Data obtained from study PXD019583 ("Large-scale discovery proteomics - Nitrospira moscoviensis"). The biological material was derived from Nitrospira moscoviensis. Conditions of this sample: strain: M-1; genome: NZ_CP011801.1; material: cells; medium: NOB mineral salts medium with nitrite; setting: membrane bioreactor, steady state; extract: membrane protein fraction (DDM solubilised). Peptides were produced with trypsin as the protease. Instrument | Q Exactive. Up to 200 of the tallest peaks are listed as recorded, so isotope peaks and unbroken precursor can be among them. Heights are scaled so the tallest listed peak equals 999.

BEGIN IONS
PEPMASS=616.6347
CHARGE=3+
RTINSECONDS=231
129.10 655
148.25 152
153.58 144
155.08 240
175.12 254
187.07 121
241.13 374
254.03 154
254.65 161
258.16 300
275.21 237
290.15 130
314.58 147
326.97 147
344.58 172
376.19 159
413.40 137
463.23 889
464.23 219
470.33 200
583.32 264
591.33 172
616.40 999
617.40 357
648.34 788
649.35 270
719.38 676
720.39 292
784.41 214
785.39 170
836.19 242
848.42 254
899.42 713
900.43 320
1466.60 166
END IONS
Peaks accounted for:
| m/z | ion |
|---|---|
| 175.12 | y1 |
| 241.13 | b2-NH3 |
| 258.16 | b2 |
| 376.19 | y3 |
| 463.23 | y4 |
| 464.23 | y4 13C |
| 583.32 | b5 |
| 591.33 | y5 |
| 648.34 | y6 |
| 719.38 | y7 |
| 720.39 | y7 13C |
| 784.41 | b7 |
| 848.42 | y8 |
| 899.42 | b8 |
| 900.43 | b8 13C |
Peptide: TRPVESNDTEAGKSSNR (0.99)
Elemental formula: C72H122N26O31; Precursor error: +2.9 ppm; Observed mass: 1846.882 Da; Order not shown by the fragments: T1-R2, P3-E5, S6-N7, S15-N16